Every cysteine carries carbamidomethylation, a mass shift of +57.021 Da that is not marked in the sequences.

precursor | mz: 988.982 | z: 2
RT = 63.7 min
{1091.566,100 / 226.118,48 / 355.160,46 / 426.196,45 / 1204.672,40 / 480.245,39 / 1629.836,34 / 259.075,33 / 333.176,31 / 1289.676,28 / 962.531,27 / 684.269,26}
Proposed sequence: EM(+15.99)APQEAIEAGAVALFGEK
Match confidence: 0.90
Chemical formula: C86H137N21O30S
Calculated mass: 1975.9561 Da
Intensity explained: 94%
Backbone bonds with an ion: 6 of 18
Protein match: Alanine--tRNA ligase (alaS, Q9A5C1)
Taxon: Caulobacter vibrioides
Assigned peaks: 1091.566 y11, 226.118 internal PQ, 355.160 internal PQE, 426.196 internal APQE, 1204.672 y12, 480.245 y4, 1629.836 y16, 259.075 b2-H2O, 333.176 y3, 962.531 y10, 684.269 b6-H2O

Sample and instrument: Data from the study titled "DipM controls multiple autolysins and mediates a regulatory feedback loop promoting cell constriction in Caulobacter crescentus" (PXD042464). Sample species: Caulobacter vibrioides. Conditions of this sample: strain: NA1000 derivative; material: cells; extract: anti-FLAG co-immunoprecipitation after formaldehyde crosslinking. The peptides come from proteins digested with trypsin. Fragmentation was carried out by HCD, with Q Exactive Plus as the instrument.